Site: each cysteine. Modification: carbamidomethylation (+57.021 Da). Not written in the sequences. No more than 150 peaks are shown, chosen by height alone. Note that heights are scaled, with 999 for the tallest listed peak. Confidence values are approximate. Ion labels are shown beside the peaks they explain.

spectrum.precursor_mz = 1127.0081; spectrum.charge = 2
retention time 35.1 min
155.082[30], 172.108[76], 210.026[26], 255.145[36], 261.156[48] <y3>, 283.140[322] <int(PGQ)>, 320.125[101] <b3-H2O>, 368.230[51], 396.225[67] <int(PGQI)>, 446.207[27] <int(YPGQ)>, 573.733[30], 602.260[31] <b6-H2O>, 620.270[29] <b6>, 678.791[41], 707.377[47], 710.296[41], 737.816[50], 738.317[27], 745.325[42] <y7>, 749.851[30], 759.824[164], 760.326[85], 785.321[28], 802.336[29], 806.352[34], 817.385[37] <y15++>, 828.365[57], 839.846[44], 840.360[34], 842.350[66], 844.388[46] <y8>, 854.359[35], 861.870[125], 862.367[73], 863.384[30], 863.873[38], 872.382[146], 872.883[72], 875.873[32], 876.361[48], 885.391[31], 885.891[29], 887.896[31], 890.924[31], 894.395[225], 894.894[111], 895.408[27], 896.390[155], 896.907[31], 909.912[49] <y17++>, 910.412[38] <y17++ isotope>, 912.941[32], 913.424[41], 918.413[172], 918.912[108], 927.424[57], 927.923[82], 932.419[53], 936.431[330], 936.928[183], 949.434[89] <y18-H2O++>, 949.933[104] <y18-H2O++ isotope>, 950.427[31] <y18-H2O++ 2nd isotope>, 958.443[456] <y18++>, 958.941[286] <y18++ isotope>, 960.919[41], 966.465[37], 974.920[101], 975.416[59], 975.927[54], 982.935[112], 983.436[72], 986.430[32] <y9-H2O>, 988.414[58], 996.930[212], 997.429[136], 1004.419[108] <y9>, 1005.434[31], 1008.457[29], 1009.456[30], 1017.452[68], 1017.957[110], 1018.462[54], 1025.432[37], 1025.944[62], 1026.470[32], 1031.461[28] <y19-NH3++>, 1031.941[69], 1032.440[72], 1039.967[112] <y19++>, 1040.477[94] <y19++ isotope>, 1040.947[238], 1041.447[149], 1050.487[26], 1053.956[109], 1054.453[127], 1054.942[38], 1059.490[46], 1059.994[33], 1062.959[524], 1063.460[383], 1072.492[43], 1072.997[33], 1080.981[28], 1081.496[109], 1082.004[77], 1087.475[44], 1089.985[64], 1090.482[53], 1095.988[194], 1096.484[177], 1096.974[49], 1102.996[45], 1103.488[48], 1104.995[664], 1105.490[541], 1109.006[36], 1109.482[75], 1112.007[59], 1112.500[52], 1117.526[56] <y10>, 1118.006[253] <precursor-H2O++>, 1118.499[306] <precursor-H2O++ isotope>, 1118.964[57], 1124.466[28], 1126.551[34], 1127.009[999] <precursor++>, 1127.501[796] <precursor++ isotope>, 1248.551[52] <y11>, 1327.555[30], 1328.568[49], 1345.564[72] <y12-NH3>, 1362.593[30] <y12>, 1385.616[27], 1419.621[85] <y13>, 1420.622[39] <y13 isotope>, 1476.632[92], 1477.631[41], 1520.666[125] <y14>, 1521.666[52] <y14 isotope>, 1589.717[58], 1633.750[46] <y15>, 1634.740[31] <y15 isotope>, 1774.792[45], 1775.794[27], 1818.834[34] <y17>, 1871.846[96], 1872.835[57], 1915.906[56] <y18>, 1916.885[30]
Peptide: SSYPGQITGNMICVGFLEGGK, carrying a potassium ion in place of a proton (+37.956 Da) at an undetermined site, probability 90%
Organism: Sus scrofa
Precursor neutral mass: 2252.002 Da

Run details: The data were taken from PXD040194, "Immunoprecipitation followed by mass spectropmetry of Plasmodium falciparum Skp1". The sample material stems from Plasmodium falciparum 3D7. Proteins were proteolysed with trypsin. Peptides were fragmented with HCD and the spectra were recorded on Q Exactive HF.